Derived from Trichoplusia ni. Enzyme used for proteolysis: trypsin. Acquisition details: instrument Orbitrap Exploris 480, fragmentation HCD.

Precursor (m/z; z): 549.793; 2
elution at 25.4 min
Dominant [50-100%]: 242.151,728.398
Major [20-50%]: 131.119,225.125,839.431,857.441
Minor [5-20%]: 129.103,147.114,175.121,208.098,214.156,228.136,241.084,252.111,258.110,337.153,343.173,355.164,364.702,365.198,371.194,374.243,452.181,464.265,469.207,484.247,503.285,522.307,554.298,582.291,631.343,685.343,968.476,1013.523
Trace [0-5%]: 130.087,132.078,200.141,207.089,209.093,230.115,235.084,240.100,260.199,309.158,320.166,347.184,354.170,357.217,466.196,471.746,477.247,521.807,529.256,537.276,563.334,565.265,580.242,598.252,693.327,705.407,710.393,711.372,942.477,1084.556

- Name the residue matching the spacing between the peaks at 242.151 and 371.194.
  They sit 129.043 apart, and that matches glutamate (E) (residue mass 129.043).

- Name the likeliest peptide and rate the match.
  {"LQEPGAENIK": "confident"}

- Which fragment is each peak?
  147.114 y_1; 260.199 y_2; 374.243 y_3; 503.285 y_4; 631.343 y_6; 728.398 y_7; 364.702 y_7++; 857.441 y_8; 242.151 b_2; 371.194 b_3; 129.103 y_1-H2O; 130.087 y_1-NH3; 357.217 y_3-NH3; 710.393 y_7-H2O; 711.372 y_7-NH3; 839.431 y_8-H2O; 968.476 y_9-NH3; 484.247 y_9-H2O++; 225.125 b_2-NH3; 354.170 b_3-NH3; 214.156 a_2; 200.141 int NI-CO; 228.136 int NI; 230.115 int QE-CO; 240.100 int QE-H2O; 258.110 int QE; 337.153 int QEP-H2O; 355.164 int QEP; 469.207 int PGAEN; 582.291 int PGAENI

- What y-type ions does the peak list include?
  y1, y2, y3, y4, y6, y7 and y8.

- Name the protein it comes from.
  ATP synthase subunit gamma (LOC113503155, A0A7E5WKB5), residues 117 to 126.

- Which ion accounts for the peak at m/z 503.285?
  The peak at m/z 503.285 is y_4: the last 4 residues (ENIK), charge 1+.

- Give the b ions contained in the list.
  b2 and b3.